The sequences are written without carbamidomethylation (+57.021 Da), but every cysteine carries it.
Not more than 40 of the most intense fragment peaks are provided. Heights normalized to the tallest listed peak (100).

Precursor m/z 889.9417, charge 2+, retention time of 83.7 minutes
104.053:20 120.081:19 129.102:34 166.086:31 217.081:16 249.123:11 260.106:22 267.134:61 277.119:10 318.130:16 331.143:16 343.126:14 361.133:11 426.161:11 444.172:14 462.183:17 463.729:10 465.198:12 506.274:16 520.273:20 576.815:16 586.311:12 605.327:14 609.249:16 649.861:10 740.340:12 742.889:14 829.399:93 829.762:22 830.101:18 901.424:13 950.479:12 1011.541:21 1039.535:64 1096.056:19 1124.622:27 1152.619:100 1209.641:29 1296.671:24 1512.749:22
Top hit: MQAVRQDPLLGSSETF 99%
Modified residues: none
Molecular formula: C76H123N21O26S
Precursor mass error: +1.1 ppm
Intensity explained: 77%
Bond coverage: 11 of 15
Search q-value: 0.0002
Protein match: Sorting nexin-17 (SNX17, Q15036)
Residues: 83-98
Protein's organism: Homo sapiens
Measured neutral mass: 1777.869 Da
Residues the ladder does not order: M1-Q2, V4-R5, Q6-D7, S13-E14
Peak assignments: [(104.05, "immonium M"), (120.08, "immonium F"), (166.09, "y1"), (217.08, "internal-SE"), (249.12, "y2-H2O"), (260.11, "b2"), (267.13, "y2"), (318.13, "internal-SET"), (331.14, "b3"), (361.13, "internal-GSSE"), (463.73, "b8 2+"), (465.20, "y4-H2O"), (520.27, "b9 2+"), (576.82, "b10 2+"), (586.31, "b5"), (605.33, "b11 2+"), (609.25, "y6-H2O"), (740.34, "y7"), (829.40, "b7"), (950.48, "y9"), (1011.54, "a9"), (1039.54, "b9"), (1124.62, "a10"), (1152.62, "b10"), (1209.64, "b11"), (1296.67, "b12"), (1512.75, "b14")]

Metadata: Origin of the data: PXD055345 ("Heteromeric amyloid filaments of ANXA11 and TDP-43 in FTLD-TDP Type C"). The analysed material came from Homo sapiens. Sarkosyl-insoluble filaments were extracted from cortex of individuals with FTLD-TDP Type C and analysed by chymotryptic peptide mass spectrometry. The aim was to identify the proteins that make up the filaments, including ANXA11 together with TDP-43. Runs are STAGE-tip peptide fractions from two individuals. Proteolysis was carried out with chymotrypsin. Acquired on Q Exactive Plus with HCD.